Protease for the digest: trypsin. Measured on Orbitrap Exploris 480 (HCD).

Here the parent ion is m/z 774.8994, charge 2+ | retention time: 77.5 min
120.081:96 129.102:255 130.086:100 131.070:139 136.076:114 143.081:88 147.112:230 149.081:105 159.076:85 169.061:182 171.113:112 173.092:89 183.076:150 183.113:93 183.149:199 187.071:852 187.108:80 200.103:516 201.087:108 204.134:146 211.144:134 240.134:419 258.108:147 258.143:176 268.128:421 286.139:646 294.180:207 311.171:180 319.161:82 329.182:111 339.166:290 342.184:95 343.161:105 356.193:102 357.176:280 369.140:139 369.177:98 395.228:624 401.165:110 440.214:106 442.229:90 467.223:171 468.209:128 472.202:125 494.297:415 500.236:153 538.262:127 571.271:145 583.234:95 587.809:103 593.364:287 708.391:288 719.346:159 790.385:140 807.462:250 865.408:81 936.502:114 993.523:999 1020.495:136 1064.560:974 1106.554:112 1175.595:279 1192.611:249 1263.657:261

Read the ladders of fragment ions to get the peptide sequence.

With a charge of 2+, the precursor at m/z 774.8994 amounts to 1547.784 Da as a neutral molecule.

Take water plus a proton (19.018) as the start and read the y series from the C-terminus:
y1 147.112: +128.094 = K
y2 294.180: +147.068 = F
y3 395.228: +101.048 = T
y4 494.297: +99.069 = V
y5 593.364: +99.067 = V
y6 708.391: +115.027 = D
y7 807.462: +99.071 = V
y8 936.502: +129.040 = E
y9 993.523: +57.021 = G
y10 1064.560: +71.037 = A
y11 1192.611: +128.051 = Q
y12 1263.657: +71.046 = A
From the final y ion to the full peptide (MH+): 285.13 = a gap consistent with E + R, or V + W

b ladder from the N-terminus, baseline proton = 1.007:
b? 187.071: +186.064 = a gap consistent with W, or A + D, or E + G
b? 286.139: +99.068 = V
b? 357.176: +71.037 = A

Putting the steps together: (186.064 Da)VAQAGEVDVVTFK. This is not a full sequence.

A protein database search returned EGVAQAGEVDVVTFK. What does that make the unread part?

Gap 186.064 -> EG (186.064)
Its calculated mass is 1547.783 Da, and the precursor gives 1547.784.

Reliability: 99%
Fragment annotation: 993.523 y9 | 1064.560 y10 | 187.071 b2 | 286.139 b3 | 395.228 y3 | 200.103 AQ internal | 268.128 b3-H2O | 494.297 y4 | 339.166 b4-H2O | 708.391 y6 | 593.364 y5 | 357.176 b4 | 1175.595 y11-NH3 | 1263.657 y12 | 129.102 y1-H2O | 807.462 y7 | 1192.611 y11 | 147.112 y1 | 294.180 y2 | 169.061 b2-H2O | 258.143 a3 | 467.223 b5-H2O | 258.108 AGE internal | 468.209 b5-NH3 | 538.262 b6-H2O | 936.502 y8 | 171.113 VA internal | 329.182 a4 | 401.165 GEVD internal | 587.809 y11-H2O^2 | 356.193 GVAQ internal | 130.086 y1-NH3 | 120.081 immonium F | 159.076 a2